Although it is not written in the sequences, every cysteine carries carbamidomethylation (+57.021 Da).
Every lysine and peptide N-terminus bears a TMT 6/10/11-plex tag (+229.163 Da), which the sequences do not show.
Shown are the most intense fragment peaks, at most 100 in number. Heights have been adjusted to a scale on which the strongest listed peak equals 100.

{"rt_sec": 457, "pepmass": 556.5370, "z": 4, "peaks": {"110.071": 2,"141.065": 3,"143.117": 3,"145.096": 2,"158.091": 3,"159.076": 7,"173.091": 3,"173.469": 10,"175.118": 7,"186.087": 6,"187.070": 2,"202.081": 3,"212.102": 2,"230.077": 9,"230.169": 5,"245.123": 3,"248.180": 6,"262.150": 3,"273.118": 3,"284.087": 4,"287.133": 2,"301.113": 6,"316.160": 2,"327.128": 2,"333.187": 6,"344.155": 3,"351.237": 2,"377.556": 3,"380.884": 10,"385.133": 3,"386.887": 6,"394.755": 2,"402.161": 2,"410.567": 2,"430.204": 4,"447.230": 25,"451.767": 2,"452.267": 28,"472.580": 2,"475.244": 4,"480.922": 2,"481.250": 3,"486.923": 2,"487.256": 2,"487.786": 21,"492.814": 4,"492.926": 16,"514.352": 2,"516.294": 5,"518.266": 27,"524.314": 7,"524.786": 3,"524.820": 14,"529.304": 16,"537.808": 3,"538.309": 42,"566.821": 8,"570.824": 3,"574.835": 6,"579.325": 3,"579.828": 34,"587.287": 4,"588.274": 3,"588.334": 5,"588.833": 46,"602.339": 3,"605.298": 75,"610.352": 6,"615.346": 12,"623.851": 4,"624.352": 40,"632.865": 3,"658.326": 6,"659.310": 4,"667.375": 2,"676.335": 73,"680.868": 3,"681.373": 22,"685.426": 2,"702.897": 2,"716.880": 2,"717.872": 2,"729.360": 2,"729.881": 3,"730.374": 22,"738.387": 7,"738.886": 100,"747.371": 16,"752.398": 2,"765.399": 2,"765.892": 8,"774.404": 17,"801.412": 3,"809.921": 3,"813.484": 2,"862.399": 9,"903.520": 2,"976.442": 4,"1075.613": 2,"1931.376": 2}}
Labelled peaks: 175.12: y1+ +R | 262.15: y2+ +S | 333.19: y3+ +A | 447.23: y4+ +N | 518.27: y5+ +A | 605.30: y6+ +S | 676.34: y7+ +A | 747.37: y8+ +A | 862.40: y9+ +D | 976.44: y10+ +N | 351.24: b2++ +NK | 394.76: b3++ +S | 903.52: b4+ +D | 452.27: b4++ | 487.79: b5++ +A | 1075.61: b6+ +T | 538.31: b6++ | 588.83: b7++ +T | 624.35: b8++ +A | 681.37: b9++ +N | 738.89: b10++ +D | 774.40: b11++ +A | 809.92: b12++ +A | 158.09: y1-NH3+ | 245.12: y2-NH3+ | 316.16: y3-NH3+ | 430.20: y4-NH3+ | 587.29: y6-H2O+ | 588.27: y6-NH3+ | 658.33: y7-H2O+ | 659.31: y7-NH3+ | 729.36: y8-H2O+ | 529.30: b6-H2O++ | 579.83: b7-H2O++ | 615.35: b8-H2O++ | 729.88: b10-H2O++ | 730.37: b10-NH3++ | 765.40: b11-H2O++ | 765.89: b11-NH3++ | 801.41: b12-NH3++ | 141.07: int AS-H2O | 145.10: int AT-CO | 159.08: int AS | 173.09: int AT | 186.09: int AN | 187.07: int DA | 202.08: int ND-CO | 230.08: int ND | 273.12: int SAN | 287.13: int TAN | 301.11: int AND | 344.16: int ASAN | 402.16: int TAND | 230.17: intact tag
Top candidate: NKSDATTANDAASANASR
ID confidence: confident
Mods: only the fixed ones
Chemical formula: C83[13C]8H153N27[15N]2O35
Theoretical neutral mass: 2222.1293 Da
Precursor mass error: -4.7 ppm
Share of listed intensity explained: 80%
Organism: Chaetomium thermophilum
Residues the ladder does not order: N1-K2

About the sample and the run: Source species: Thermochaetoides thermophila. The sample: strain: CGMCC 3.17990; material: mycelium; medium: CCM medium; time: 3 days growth; temperature: 30, 50 and 55 °C mixed in one TMT set; fraction: 14. Protease used: trypsin. MS instrument: Q Exactive Plus | fragmentation: HCD.